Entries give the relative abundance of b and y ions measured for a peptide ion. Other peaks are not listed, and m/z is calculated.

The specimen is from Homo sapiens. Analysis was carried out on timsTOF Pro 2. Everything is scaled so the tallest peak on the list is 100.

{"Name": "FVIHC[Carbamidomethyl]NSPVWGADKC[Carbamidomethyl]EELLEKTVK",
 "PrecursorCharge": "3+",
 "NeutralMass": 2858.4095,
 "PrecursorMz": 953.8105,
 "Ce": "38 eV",
 "Mz": [810.42, 1307.14, 1307.63, 497.29, 717.45, 1182.07, 1483.68],
 "I": [100, 64, 47, 43, 26, 21, 12],
 "label": ["y14(2+)", "y22(2+)", "b22(2+)", "b4", "y6", "y20(2+)", "b13"]}

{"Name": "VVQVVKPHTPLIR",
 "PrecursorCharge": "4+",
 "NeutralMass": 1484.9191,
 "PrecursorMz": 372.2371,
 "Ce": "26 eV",
 "Mz": [498.34, 288.20, 417.25, 401.29, 481.30, 833.50, 327.20],
 "I": [100, 82, 74, 63, 63, 63, 26],
 "label": ["y4", "y2", "y7(2+)", "y3", "y8(2+)", "y7", "b3"]}

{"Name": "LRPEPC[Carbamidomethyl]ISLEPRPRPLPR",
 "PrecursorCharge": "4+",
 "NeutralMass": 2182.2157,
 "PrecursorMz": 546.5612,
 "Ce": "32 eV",
 "Mz": [496.29, 368.23, 272.17, 615.88, 270.19, 494.81, 482.31, 477.25, 795.95, 1195.61, 909.00, 593.34, 753.37, 659.39, 715.93, 866.46],
 "I": [100, 90, 66, 59, 54, 52, 49, 40, 34, 18, 15, 14, 13, 11, 11, 11],
 "label": ["b4", "y6(2+)", "y2", "y10(2+)", "b2", "y8(2+)", "y4", "b8(2+)", "y13(2+)", "b10", "y15(2+)", "b5", "b6", "y11(2+)", "y12(2+)", "b7"]}

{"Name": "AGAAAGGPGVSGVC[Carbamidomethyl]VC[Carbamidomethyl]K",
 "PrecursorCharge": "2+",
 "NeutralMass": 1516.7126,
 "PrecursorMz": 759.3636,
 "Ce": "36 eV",
 "Mz": [1062.51, 342.18, 1176.55, 722.33, 399.20, 566.24, 271.14, 200.10, 1119.53, 1211.58, 952.48, 307.14, 406.21, 1247.59, 456.22, 853.42, 709.36, 610.29, 809.36, 553.27, 965.45, 1112.52, 1318.62],
 "I": [100, 72, 72, 69, 54, 53, 51, 49, 46, 46, 45, 42, 39, 31, 30, 30, 28, 27, 12, 11, 11, 11, 11],
 "label": ["y10", "b5", "y12", "y6", "b6", "y4", "b4", "b3", "y11", "b15", "b13", "y2", "y3", "y13", "b7", "b12", "b10", "b9", "y7", "b8", "y9", "b14", "y14"]}

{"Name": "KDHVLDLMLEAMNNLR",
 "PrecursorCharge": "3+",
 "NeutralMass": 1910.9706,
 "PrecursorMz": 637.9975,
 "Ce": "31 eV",
 "Mz": [647.33, 718.37, 1194.62, 821.45, 847.41, 411.23, 633.33, 516.29, 952.49],
 "I": [100, 42, 31, 19, 19, 18, 18, 16, 15],
 "label": ["y5", "y6", "b10", "b7", "y7", "b7(2+)", "b11(2+)", "y4", "b8"]}

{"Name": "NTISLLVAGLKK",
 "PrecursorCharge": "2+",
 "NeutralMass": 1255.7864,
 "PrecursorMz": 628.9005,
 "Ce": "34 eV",
 "Mz": [1041.70, 928.62, 841.59, 329.18, 728.50, 982.59, 615.42, 516.35, 445.31],
 "I": [100, 83, 81, 63, 40, 38, 35, 19, 17],
 "label": ["y10", "y9", "y8", "b3", "y7", "b10", "y6", "y5", "y4"]}

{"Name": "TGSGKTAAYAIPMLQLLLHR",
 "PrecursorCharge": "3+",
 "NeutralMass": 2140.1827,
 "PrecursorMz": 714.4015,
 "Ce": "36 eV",
 "Mz": [1120.67, 651.43, 560.84, 425.26, 674.35, 802.43, 779.49, 312.18, 446.79, 246.11, 431.22, 512.31, 532.27, 908.45, 337.68, 1021.53, 454.73, 603.31, 617.38, 837.41, 1023.61, 1233.75, 511.27, 538.35, 892.57, 419.21],
 "I": [100, 93, 83, 70, 59, 48, 45, 43, 43, 42, 38, 38, 35, 34, 31, 31, 29, 28, 22, 22, 22, 18, 18, 18, 10, 9],
 "label": ["y9", "y5", "y9(2+)", "y3", "b8", "b16(2+)", "y6", "y2", "y7(2+)", "b3", "b5", "y8(2+)", "b6", "b10", "b8(2+)", "b11", "b10(2+)", "b7", "y10(2+)", "b9", "y8", "y10", "b11(2+)", "y4", "y7", "b9(2+)"]}

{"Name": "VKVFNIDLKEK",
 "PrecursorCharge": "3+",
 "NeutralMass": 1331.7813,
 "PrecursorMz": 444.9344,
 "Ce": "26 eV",
 "Mz": [404.25, 259.17, 373.23, 517.33, 632.36, 588.35, 276.16, 430.25, 745.45, 859.49, 474.31, 1006.56, 816.46, 503.78],
 "I": [100, 87, 77, 70, 67, 61, 60, 60, 53, 36, 33, 30, 17, 16],
 "label": ["y3", "y4(2+)", "y6(2+)", "y4", "y5", "b5", "y2", "y7(2+)", "y6", "y7", "b4", "y8", "b7", "y8(2+)"]}

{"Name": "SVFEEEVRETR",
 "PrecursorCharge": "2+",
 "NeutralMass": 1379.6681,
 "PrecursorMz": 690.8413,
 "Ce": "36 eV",
 "Mz": [276.17, 592.26, 561.31, 918.46, 1105.52, 1194.57, 976.47, 1206.56, 334.18, 405.21, 721.30, 660.38],
 "I": [100, 83, 67, 67, 64, 64, 55, 32, 28, 28, 28, 17],
 "label": ["y2", "b5", "y4", "y7", "b9", "y9", "b8", "b10", "b3", "y3", "b6", "y5"]}